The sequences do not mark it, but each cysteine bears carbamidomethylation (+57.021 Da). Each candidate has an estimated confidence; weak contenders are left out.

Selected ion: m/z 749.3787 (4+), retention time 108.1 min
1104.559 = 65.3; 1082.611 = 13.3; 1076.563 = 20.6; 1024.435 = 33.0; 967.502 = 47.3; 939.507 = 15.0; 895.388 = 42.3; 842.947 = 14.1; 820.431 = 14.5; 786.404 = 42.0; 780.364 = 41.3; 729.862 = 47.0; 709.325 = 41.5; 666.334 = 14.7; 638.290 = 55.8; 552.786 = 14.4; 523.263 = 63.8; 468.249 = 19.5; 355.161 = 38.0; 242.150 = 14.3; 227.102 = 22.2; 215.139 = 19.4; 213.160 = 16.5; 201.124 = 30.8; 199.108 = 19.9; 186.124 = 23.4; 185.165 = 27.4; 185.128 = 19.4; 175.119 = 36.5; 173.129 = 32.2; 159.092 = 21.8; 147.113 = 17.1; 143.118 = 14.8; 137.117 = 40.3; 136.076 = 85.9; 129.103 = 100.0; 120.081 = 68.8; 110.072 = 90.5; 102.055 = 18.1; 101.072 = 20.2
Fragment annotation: y1 +R at 175.119; y4 +NYA at 523.263; y5 +N[Deamidated] at 638.290; y6 +A at 709.325; y7 +A at 780.364; y8 +D at 895.388; y9 +E at 1024.435; b7 at 820.431; b8 +F at 967.502; b9 +H at 1104.559; b9^2 at 552.786; b12^2 +PEQ at 729.862; b13^2 +L at 786.404; b14^2 +I at 842.947; a8 at 939.507; a9 at 1076.563; internal GK at 186.124; internal PE-CO at 199.108; internal IT at 215.139; internal PE at 227.102; internal QL at 242.150; internal PEQ at 355.161; internal PEQL at 468.249; imm(Q) at 101.072; imm(E) at 102.055; imm(H) at 110.072; imm(F) at 120.081; imm(Y) at 136.076
Best match: TGTYRQLFHPEQLITGKEDAAN[Deamidated]NYAR (0.95)
PTMs: deamidation on N22 | Calculated monoisotopic mass: 2993.4631 Da | Bonds covered: 13 of 25

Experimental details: The sample analysed here came from Homo sapiens. The sample: material: breast tumour tissue (FFPE) spiked with super-SILAC mix. Proteolysis was carried out with trypsin. Which fragmentation method? HCD.